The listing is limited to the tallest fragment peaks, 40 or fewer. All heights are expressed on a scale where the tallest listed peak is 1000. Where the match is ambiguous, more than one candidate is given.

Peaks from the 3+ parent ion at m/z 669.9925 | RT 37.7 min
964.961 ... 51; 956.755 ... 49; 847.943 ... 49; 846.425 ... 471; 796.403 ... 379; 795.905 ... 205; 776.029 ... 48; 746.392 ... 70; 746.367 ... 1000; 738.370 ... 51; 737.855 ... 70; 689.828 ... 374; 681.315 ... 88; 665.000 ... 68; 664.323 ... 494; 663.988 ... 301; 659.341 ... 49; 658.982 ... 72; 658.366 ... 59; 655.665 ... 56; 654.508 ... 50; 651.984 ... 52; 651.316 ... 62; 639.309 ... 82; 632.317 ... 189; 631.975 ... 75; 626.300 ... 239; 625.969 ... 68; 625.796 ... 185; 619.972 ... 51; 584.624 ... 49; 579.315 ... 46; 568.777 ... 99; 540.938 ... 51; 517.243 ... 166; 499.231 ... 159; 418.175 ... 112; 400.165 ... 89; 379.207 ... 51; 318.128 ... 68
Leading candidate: GGW[Oxidation]TVIQNRQDGSVDFGR
Certainty: weak
Alternatives: -
Peak assignments: {"746.367": "y13++", "664.323": "prec-NH3+++", "846.425": "y15++", "796.403": "y14++ M+1", "689.828": "y12++", "663.988": "prec-H2O+++", "626.300": "y11++ M+1", "795.905": "y14++", "625.796": "y11++", "517.243": "b5", "499.231": "b5-H2O", "418.175": "b4", "568.777": "y10++", "400.165": "b4-H2O", "681.315": "y12-NH3++", "631.975": "y16+++", "737.855": "y13-NH3++", "379.207": "y3"}

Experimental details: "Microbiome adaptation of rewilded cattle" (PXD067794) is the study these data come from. The sample originates from Bos taurus. Sample conditions: material: feces; setting: rewilded free-ranging herd, forest and coastal foraging; extract: microbial cell protein, in-gel tryptic digest. The proteins underwent trypsin digestion. Spectra from timsTOF Pro.